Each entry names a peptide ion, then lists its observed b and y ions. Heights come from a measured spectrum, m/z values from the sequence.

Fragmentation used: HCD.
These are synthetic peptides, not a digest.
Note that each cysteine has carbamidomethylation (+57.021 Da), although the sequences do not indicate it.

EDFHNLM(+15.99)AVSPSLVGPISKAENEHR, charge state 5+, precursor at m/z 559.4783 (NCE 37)
175.1190 66 y1
245.0768 6 b2
295.1509 6 y7 3+
312.1779 41 y2
394.2072 29 y10 3+
413.2143 9 y11 3+
441.2205 9 y3
442.2227 20 y7 2+
452.1869 15 b7 2+
485.7387 43 y8 2+
487.7055 17 b8 2+
529.2042 7 b4
542.2807 34 y9 2+
545.2934 7 y15 3+
555.2634 21 y4
580.7557 12 b10 2+
590.8071 46 y10 2+
619.3178 100 y11 2+
668.8521 37 y12 2+
684.3060 24 y5
725.3940 14 y13 2+
755.3431 88 y6
756.3311 44 b6
768.9101 15 y14 2+
883.4380 32 y7
903.3665 12 b7
970.4701 78 y8
974.4036 19 b8
1073.4720 23 b9
1083.5542 9 y9
1160.5040 12 b10

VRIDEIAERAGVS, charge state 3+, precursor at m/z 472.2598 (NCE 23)
106.0499 34 y1
205.1183 4 y2
242.6475 1 b4 2+
256.1768 1 b2
262.1397 1 y3
307.1689 9 b5 2+
309.6639 1 y6 2+
333.1768 2 y4
345.1825 17 y7 2+
363.7109 6 b6 2+
399.2294 5 b7 2+
401.7245 5 y8 2+
466.2458 26 y9 2+
484.2878 6 b4
489.2780 8 y5
541.8013 7 b9 2+
577.3198 6 b10 2+
605.8306 42 b11 2+
613.3304 83 b5
618.3206 39 y6
655.3647 100 b12 2+
689.3577 63 y7
726.4145 26 b6
797.4516 3 b7
802.4418 2 y8

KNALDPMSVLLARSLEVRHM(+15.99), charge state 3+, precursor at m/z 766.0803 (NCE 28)
166.0532 21 y1
243.1452 3 b2
303.1122 2 y2
314.1823 5 b3
427.2664 6 b4
429.2129 2 b8 2+
542.2933 30 b5
557.7929 2 y9 2+
558.2817 7 y4
705.4003 3 b13 2+
720.4112 2 y12 2+
763.9272 3 y13 2+
869.9797 9 b16 2+
877.9738 100 y15 2+
935.4873 33 y16 2+
992.0294 17 y17 2+
1027.5479 29 y18 2+
1084.5693 40 y19 2+

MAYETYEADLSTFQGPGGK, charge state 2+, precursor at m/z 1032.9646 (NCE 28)
147.1128 2 y1
203.0849 31 b2
204.1343 7 y2
261.1557 6 y3
358.2085 44 y4
366.1482 44 b3
415.2299 96 y5
495.1908 33 b4
543.2885 29 y6
596.2385 25 b5
690.3569 36 y7
759.3018 15 b6
791.4046 42 y8
878.4366 100 y9
888.3444 15 b7
931.9258 2 y17 2+
959.3815 9 b8
991.5208 45 y10
1074.4084 16 b9
1106.5476 72 y11
1177.5848 82 y12
1187.4926 5 b10
1306.6273 59 y13
1469.6907 32 y14
1570.7384 18 y15

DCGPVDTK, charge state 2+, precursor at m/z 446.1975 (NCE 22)
248.1605 18 y2
276.0649 45 b2
333.0863 8 b3
363.1874 9 y3
388.6840 10 y7 2+
529.2075 5 b5
559.3086 15 y5
616.3301 100 y6
644.2344 3 b6

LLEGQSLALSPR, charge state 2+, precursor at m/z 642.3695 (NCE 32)
175.1190 4 y1
227.1754 45 b2
272.1717 16 y2
356.2180 7 b3
359.2037 34 y3
413.2395 2 b4
436.2534 1 y8 2+
472.2878 20 y4
529.2855 1 y10 2+
541.2980 2 b5
543.3250 45 y5
585.8275 2 y11 2+
628.3301 2 b6
656.4090 24 y6
741.4141 1 b7
743.4410 56 y7
812.4512 1 b8
871.4996 16 y8
928.5211 76 y9
1057.5636 100 y10
1170.6477 7 y11

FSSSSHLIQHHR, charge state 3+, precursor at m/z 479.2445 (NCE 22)
156.5926 1 y2 2+
175.1190 2 y1
225.1220 1 y3 2+
235.1077 18 b2
289.1513 1 y4 2+
312.1779 2 y2
317.1350 1 b6 2+
345.6934 1 y5 2+
373.6770 1 b7 2+
402.2354 1 y6 2+
409.1718 1 b4
430.2191 4 b8 2+
449.2368 3 y3
470.7648 3 y7 2+
494.2484 1 b9 2+
514.2808 5 y8 2+
557.7969 11 y9 2+
562.7778 1 b10 2+
577.2953 4 y4
601.3129 100 y10 2+
631.3073 2 b11 2+
633.2627 1 b6
644.8289 74 y11 2+
690.3794 2 y5
746.3468 1 b7
803.4635 1 y6
859.4308 1 b8
987.4894 1 b9

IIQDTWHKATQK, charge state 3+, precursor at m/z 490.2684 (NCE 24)
147.1128 1 y1
227.1754 13 b2
275.1714 1 y2
355.2340 1 b3
356.7086 1 y6 2+
376.2191 1 y3
447.2562 1 y4
449.7483 1 y7 2+
500.2722 4 y8 2+
511.7745 1 b8 2+
557.7856 14 y9 2+
575.3511 2 y5
621.8149 100 y10 2+
678.3569 41 y11 2+
712.4100 2 y6
898.4894 1 y7
999.5370 1 y8
1114.5640 1 y9